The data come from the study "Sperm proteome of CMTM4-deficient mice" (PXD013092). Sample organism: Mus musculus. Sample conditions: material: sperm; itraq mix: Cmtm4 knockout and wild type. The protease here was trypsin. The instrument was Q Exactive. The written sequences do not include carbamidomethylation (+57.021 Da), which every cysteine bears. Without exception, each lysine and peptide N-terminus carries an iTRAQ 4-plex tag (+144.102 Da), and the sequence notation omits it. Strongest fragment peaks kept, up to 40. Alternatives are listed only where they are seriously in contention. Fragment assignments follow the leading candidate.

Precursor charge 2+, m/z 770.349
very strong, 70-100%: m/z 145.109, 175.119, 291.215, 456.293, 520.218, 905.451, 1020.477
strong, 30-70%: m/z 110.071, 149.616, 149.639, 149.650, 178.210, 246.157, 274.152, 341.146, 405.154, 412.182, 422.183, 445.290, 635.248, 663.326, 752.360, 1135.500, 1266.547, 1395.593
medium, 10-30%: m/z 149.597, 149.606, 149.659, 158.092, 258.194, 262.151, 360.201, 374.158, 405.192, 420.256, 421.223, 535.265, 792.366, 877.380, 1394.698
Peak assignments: 175.119 is y1+; 1020.477 is y8+; 905.451 is y7+; 145.109 is cleaved tag; 520.218 is b3+; 274.152 is b1+; 246.157 is a1+; 1135.500 is y9+; 635.248 is b4+; 663.326 is y5+; 1266.547 is y10+; 422.183 is y3+; 405.154 is y3-NH3+; 792.366 is y6+; 405.192 is b2+; 535.265 is y4+; 262.151 is y2+; 877.380 is b6+; 158.092 is y1-NH3+
Proposed peptides: {"EMN(+0.98)DIEQICSR": "firm"}
Modifications: deamidation on N3 | Protein match: Xaa-Pro aminopeptidase 3 (Xpnpep3, B7ZMP1) | Protein's organism: Mus musculus | Neutral mass: 1538.683 Da | Stretches of unproven order: none